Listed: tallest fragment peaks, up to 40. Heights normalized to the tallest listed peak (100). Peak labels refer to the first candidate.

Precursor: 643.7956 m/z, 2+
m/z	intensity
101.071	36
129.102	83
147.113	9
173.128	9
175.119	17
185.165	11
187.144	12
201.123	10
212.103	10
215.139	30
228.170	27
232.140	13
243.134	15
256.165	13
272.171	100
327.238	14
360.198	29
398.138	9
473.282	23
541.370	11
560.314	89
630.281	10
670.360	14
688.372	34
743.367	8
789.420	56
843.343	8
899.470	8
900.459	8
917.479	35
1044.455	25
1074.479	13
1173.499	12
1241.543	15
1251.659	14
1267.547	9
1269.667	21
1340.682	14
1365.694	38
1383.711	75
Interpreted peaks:
- y1 +R, 175.119
- y2 +P, 272.171
- y5 +NED, 630.281
- y6 +L, 743.367
- y9 +DS(+27.99)A, 1044.455
- y10 +E, 1173.499
- b2 +IE, 243.134
- a2, 215.139
Possible peptides:
* IEDS(+27.99)ALNEDPR | 85%
Modified residues: formylation on S4
Molecular formula: C52H83N15O23
Mass error: -1.5 ppm
Explained intensity: 22%
Bond coverage: 6 of 10
Protein's organism: Candidatus Nitrosocaldus
Residues the ladder does not order: D3-A5, N7-D9

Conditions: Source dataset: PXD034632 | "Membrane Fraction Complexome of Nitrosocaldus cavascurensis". The biological source of the sample is Candidatus Nitrosocaldus cavascurensis. Proteolysis was carried out with trypsin. Acquisition was done on Q Exactive HF. Charge deconvolution was applied to those fragments whose charge was readable.